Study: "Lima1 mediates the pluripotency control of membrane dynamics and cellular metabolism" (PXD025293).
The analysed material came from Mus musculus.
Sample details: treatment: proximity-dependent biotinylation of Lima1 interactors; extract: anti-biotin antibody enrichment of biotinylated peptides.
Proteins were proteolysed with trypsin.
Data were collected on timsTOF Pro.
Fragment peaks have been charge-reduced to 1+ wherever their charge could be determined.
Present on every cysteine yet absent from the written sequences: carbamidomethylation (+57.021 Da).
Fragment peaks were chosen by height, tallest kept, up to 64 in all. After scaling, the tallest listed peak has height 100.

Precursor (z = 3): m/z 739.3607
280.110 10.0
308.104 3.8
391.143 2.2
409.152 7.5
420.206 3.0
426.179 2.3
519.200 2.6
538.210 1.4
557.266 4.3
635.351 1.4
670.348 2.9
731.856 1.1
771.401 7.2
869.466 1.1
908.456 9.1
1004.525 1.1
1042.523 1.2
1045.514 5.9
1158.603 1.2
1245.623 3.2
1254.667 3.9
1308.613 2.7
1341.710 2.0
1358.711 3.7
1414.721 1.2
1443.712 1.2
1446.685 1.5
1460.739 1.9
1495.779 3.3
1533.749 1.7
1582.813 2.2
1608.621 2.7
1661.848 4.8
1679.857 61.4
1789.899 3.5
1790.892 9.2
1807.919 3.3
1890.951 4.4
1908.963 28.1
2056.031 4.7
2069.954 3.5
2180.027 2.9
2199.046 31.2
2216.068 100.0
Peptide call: CFTQPSHLSIHHTIHSGEK (almost certain)
Elemental formula: C96H146N30O29S | Matched intensity: 84% | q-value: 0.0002 | Neutral mass: 2215.060 Da | Residues the ladder does not order: S16-E18
Annotation: 2216.068 prec | 1679.857 y15 | 1908.963 y17 | 280.110 a2 | 1790.892 y16-NH3 | 908.456 y8 | 409.152 b3 | 771.401 y7 | 1045.514 y9 | 1661.848 y15-H2O | 2056.031 y18 | 1890.951 y17-H2O | 557.266 y5 | 308.104 b2 | 1358.711 y12 | 2069.954 b18 | 1789.899 y16-H2O | 1495.779 y13 | 1807.919 y16 | 1245.623 y11 | 420.206 y4 | 670.348 y6 | 1308.613 b11 | 519.200 b4-H2O | 1582.813 y14 | 391.143 b3-H2O | 635.351 int. PSHLSI | 1158.603 y10